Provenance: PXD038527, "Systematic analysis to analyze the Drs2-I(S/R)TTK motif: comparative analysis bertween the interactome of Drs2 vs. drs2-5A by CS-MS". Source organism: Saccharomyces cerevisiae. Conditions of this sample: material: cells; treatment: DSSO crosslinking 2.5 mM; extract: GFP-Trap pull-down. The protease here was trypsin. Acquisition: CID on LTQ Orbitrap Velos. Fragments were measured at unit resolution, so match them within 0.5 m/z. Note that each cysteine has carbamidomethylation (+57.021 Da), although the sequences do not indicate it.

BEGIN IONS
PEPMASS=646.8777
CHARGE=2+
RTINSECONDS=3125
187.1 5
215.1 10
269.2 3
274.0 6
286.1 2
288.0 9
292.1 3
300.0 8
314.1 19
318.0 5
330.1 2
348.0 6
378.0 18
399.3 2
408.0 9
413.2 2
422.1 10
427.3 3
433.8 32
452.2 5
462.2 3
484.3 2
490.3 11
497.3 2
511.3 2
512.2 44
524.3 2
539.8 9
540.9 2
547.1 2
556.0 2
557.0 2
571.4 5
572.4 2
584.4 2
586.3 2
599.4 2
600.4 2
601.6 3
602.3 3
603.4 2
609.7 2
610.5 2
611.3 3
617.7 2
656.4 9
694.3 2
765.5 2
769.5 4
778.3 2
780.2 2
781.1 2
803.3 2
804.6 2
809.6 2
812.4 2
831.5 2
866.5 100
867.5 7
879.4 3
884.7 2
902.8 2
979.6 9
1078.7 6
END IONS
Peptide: TLVIPIGHWTR 0.99
Modifications: none | Chemical formula: C61H97N17O14 | Precursor mass error: +0.6 ppm | Share of listed intensity explained: 51% | Backbone bonds with an ion: 7 of 10 | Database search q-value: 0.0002 | From protein: Trafficking protein particle complex II-specific subunit 120 (TRS120, Q04183) | Residues: 18-28 | Protein's organism: Saccharomyces cerevisiae | Observed mass: 1291.741 Da
Explained peaks:
- b2, 215.1
- b3, 314.1
- b4, 427.3
- y7^2+, 433.8
- y3, 462.2
- y8^2+, 490.3
- y9^2+, 539.8
- y5, 656.4
- b7, 694.3
- y6, 769.5
- y7, 866.5
- y7 iso1, 867.5
- y8, 979.6
- y9, 1078.7